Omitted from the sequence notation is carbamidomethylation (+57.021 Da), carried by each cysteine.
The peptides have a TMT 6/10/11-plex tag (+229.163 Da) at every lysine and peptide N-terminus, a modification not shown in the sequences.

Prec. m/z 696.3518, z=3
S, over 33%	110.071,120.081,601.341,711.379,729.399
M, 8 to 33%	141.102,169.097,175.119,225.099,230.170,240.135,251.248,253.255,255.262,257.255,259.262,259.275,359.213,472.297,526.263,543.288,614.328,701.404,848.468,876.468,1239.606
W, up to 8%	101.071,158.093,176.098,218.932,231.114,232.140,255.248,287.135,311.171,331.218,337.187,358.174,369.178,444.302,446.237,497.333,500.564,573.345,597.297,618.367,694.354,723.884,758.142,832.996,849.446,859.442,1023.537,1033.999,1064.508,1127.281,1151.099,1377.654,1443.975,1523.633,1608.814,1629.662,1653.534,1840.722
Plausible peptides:
  EIEQFFTDHPAPAAER: high, 99%
Mods: only the fixed ones | Monoisotopic mass: 2086.0323 Da | Precursor error: +0.6 ppm | Matched intensity: 77% | Cleavages seen: 12 of 15 | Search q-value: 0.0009 | Source protein: Aminopeptidase (MGAL_10B019629, A0A8B6D196) | Taxon: Mytilus galloprovincialis | Order not shown by the fragments: T7-D8, A13-E15
Labelled peaks: {"y_1": 175.12, "y_4": 446.24, "y_5": 543.29, "y_6": 614.33, "y_7": 711.38, "y_10": 1064.51, "b_1": 359.21, "b_2": 472.30, "b_3": 601.34, "b_4": 729.40, "b_5": 876.47, "b_6": 1023.54, "b_8": 1239.61, "y_1-NH3": 158.09, "y_2-NH3": 287.14, "y_3-NH3": 358.17, "y_5-NH3": 526.26, "y_6-NH3": 597.30, "y_7-NH3": 694.35, "b_5-NH3": 859.44, "a_1": 331.22, "a_2": 444.30, "a_3": 573.35, "a_4": 701.40, "a_5": 848.47, "int(PA-CO)": 141.10, "int(PA)": 169.10, "int(APA)": 240.14, "int(APAA)": 311.17, "int(PAPA)": 337.19, "int(PAAE)": 369.18, "immonium Q": 101.07, "immonium H": 110.07, "immonium F": 120.08, "intact tag": 230.17}

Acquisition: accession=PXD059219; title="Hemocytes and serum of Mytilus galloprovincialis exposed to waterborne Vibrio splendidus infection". Species of origin: Mytilus galloprovincialis. Sample details: run type: fraction series; material: hemocytes; tmt mix: 5 control and 5 Vibrio splendidus infected pools; fraction: high pH fraction 4. Protein cleavage by trypsin. Instrument | LTQ Orbitrap Elite.